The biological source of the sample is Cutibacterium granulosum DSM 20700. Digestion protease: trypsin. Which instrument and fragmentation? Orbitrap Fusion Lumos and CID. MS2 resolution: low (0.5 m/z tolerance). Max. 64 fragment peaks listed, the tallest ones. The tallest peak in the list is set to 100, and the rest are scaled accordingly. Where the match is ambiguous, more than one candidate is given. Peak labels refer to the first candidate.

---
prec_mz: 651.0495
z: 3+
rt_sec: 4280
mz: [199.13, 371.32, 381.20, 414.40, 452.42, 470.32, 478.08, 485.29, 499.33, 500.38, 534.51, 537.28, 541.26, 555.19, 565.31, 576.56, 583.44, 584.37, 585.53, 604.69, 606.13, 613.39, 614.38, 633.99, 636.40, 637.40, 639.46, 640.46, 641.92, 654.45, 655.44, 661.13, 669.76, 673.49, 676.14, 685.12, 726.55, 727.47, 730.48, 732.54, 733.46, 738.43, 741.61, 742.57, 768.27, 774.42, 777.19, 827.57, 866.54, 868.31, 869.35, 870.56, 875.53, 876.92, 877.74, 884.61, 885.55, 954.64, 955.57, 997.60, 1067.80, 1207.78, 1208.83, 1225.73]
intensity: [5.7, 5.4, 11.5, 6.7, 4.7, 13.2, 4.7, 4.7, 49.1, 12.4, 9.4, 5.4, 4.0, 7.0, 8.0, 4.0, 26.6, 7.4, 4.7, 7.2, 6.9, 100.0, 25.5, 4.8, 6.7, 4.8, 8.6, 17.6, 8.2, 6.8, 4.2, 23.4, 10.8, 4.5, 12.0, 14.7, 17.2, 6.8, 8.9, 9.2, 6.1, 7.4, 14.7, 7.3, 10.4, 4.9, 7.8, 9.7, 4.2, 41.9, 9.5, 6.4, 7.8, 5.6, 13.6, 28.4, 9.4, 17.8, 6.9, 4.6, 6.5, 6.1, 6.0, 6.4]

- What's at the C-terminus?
  R, arginine.

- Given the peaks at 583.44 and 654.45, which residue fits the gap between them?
  A gap of 71.01 fits alanine (A), residue mass 71.04.

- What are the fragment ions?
  y4 499.33, y5 +N 613.39, y6 +I 726.55, y7 +T 827.57, y7²⁺ 414.40, y8 +G 884.61, y9 +L 997.60, y11²⁺ +NV 606.13, y13²⁺ +AS 685.12, y15²⁺ +AL 777.19, b2 +VV 199.13, b5 +SLA 470.32, b6 +L 583.44, b7 +A 654.45, b10 +SNV 954.64, b10²⁺ 478.08, b11 +L 1067.80, b11²⁺ 534.51, b13 +GT 1225.73, y8-H2O 866.54, y12-H2O²⁺ 640.46, y13-H2O²⁺ 676.14, y14-H2O²⁺ 732.54, y17-H2O²⁺ 868.31, b5-H2O 452.42, b7-H2O 636.40, b13-H2O 1207.78, b14-H2O²⁺ 661.13, y14²⁺ or b8 741.61, y4+i 500.38, b6+i 584.37, y5+i 614.38, y6+i 727.47, y8+i 885.55, b10+i 955.57

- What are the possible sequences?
  VVSLALASNVLGTINPVQR
P(correct): 99%

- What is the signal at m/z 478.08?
  The ion b10²⁺ gives the peak at m/z 478.08; it corresponds to the first 10 residues (VVSLALASNV), charge 2+.

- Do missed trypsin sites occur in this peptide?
  Zero.

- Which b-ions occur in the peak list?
  b2, b5, b6, b7, b10, b11 and b13.